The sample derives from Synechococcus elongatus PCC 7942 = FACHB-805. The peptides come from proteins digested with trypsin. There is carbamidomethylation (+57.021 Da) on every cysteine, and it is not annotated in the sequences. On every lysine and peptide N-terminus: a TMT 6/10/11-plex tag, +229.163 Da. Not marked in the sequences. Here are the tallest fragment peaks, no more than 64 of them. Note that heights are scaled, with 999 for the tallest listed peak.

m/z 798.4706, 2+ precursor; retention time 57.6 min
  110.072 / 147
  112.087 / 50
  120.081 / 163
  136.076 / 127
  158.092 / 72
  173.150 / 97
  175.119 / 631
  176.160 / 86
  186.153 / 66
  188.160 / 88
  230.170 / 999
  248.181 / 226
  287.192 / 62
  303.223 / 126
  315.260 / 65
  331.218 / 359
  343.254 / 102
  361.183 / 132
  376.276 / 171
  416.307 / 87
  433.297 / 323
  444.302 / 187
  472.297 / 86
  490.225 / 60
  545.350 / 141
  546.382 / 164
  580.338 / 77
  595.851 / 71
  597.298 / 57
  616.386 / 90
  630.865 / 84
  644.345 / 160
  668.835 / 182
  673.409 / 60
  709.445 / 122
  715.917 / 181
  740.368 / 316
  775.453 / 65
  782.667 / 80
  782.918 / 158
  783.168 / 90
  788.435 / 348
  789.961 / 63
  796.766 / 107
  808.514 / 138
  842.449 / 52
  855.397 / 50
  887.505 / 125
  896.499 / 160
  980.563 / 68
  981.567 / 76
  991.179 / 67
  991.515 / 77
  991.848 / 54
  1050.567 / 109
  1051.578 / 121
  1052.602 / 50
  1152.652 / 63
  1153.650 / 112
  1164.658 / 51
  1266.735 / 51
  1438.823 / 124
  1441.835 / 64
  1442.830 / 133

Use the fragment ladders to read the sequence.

Taking the precursor at m/z 798.4706 with its charge of 2+, we get a neutral mass of 1594.927 Da.

y ladder as read from the C-terminus, with water plus a proton (19.018) as the base:
y1 376.276: +357.258 = K(+229.16)
y2 433.297: +57.021 = G
y3 546.382: +113.085 = L/I
y4 709.445: +163.063 = Y
y5 808.514: +99.069 = V
y7 980.563: +172.049 = a gap that may be D + G (this step gives no order)
y9 1152.652: +172.089 = a gap that may be A + T (this step gives no order)
Taking the last y ion from MH+ leaves 443.28 = a gap that may be L/I + T, after taking off the terminal +229.16 (this step gives no order)

b ladder, starting at 1.007 for a proton, read from the N-terminus:
b1 331.218: +330.211 = T with the terminal +229.16
b2 444.302: +113.084 = L/I
b3 545.350: +101.048 = T
b4 616.386: +71.036 = A
b5 673.409: +57.023 = G
b6 788.435: +115.026 = D
b7 887.505: +99.070 = V
b8 1050.567: +163.062 = Y
Remaining mass between the last b ion and MH+ - H2O: 527.36 = a gap, not read here

TITAGDVYIGK, calculated mass 1594.934 Da, is the peptide that was matched. Caveat: nothing in these steps tells L from I.

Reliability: 99%
Marked peaks:
* 136.076 = Y immonium
* 230.170 = tag ion
* 303.223 = a(1)
* 331.218 = b(1)
* 376.276 = y(1)
* 416.307 = a(2)
* 433.297 = y(2)
* 444.302 = b(2)
* 545.350 = b(3)
* 546.382 = y(3)
* 616.386 = b(4)
* 673.409 = b(5)
* 709.445 = y(4)
* 788.435 = b(6)
* 789.961 = prec-NH3++
* 808.514 = y(5)
* 887.505 = b(7)
* 980.563 = y(7)
* 981.567 = y(7) iso1
* 1050.567 = b(8)
* 1051.578 = b(8) iso1
* 1152.652 = y(9)
Another precursor seems to contribute: LEGDKASTLGFVDLM(+15.99)REDHIEADR (4+), giving y(1) 175.119, y(3) 361.183, b(2) 472.297, y(4) 490.225, b(4) 644.345, y(6) 740.368, y(7) 855.397